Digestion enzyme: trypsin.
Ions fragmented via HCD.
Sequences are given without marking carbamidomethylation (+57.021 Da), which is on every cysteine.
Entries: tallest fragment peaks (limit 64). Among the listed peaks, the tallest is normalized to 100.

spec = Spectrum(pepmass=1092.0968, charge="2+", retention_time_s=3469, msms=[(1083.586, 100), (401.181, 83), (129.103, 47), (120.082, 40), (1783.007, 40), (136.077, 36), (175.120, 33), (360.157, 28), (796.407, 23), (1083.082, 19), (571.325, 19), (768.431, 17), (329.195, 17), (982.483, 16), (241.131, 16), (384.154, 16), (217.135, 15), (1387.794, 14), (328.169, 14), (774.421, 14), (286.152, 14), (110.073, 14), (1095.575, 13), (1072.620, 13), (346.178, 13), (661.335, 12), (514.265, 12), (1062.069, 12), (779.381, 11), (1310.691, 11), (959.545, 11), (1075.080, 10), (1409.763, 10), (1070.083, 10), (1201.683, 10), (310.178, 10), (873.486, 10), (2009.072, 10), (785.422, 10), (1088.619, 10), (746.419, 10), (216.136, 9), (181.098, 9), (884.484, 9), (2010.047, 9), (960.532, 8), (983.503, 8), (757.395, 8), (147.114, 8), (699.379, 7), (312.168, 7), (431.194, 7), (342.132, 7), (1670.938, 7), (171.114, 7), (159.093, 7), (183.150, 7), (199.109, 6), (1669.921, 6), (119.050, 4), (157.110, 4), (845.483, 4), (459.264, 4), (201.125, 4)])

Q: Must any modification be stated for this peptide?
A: No, nothing to report.

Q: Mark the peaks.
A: y1 +R 175.120, y6 796.407, y7 +W 982.483, y8 +L 1095.575, y10 +SK 1310.691, y11 +V 1409.763, y13 +FI 1669.921, y14 +L 1783.007, b2 +RE 286.152, b3 +D 401.181, b4 +L 514.265, b5 +F 661.335, b6 +I 774.421, b7 +V 873.486, b8 +S 960.532, b9 +K 1088.619, b11 +LW 1387.794, b16 2009.072, y1-H2O 157.110, y6-NH3 779.381, y16-NH3 2010.047, b3-NH3 384.154, b6-NH3 757.395, prec-H2O(2+) 1083.082, prec-NH3(2+) 1083.586, int. PT-CO 171.114, int. PT-H2O 181.098, int. PT 199.109, int. SK 216.136, int. PTF-H2O 328.169, int. PTF 346.178, Imm-F 120.082, Imm-W 159.093, y13 isotope 1670.938

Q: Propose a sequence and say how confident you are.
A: REDLFIVSKLWPTFFER
Est. probability: 0.99

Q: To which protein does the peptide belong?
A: Aldo-keto reductase family 1 member B10 (AKR1B10, O60218), residues 70 to 86.

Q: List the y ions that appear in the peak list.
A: y1, y6, y7, y8, y10, y11, y13 and y14.